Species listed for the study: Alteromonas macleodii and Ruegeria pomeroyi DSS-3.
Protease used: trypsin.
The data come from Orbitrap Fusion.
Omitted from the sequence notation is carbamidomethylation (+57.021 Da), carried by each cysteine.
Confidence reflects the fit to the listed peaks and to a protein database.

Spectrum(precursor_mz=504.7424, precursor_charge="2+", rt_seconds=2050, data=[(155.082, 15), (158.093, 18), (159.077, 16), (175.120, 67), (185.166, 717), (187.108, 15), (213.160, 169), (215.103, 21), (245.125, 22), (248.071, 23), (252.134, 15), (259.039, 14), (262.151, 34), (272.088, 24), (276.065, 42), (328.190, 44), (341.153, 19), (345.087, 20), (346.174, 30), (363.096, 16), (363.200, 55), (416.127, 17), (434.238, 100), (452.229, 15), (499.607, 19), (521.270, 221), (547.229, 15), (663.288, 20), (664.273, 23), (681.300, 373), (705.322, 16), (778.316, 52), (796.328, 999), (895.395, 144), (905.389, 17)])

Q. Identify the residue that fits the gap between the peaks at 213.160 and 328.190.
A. The gap equals 115.030 and corresponds to aspartate (D), which has a residue mass of 115.027.

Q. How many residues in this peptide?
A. It has 9 residues.

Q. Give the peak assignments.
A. 175.120: y1 | 262.151: y2 | 363.200: y3 | 434.238: y4 | 521.270: y5 | 681.300: y6 | 341.153: y6 2+ | 796.328: y7 | 895.395: y8 | 213.160: b2 | 328.190: b3 | 158.093: y1-NH3 | 245.125: y2-NH3 | 346.174: y3-NH3 | 252.134: y5-H2O 2+ | 663.288: y6-H2O | 664.273: y6-NH3 | 778.316: y7-H2O | 185.166: a2 | 159.077: internal-SA | 187.108: internal-VD-CO | 215.103: internal-VD | 248.071: internal-CS | 276.065: internal-DC | 345.087: internal-DCS-H2O | 363.096: internal-DCS

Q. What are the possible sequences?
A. LVDCSATSR
Certainty: 0.99

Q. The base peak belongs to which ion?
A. The peak at m/z 796.328 is y7: the last 7 residues (DCSATSR), charge 1+.

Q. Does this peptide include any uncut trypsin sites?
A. No.

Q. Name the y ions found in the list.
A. y1, y2, y3, y4, y5, y6, y7 and y8.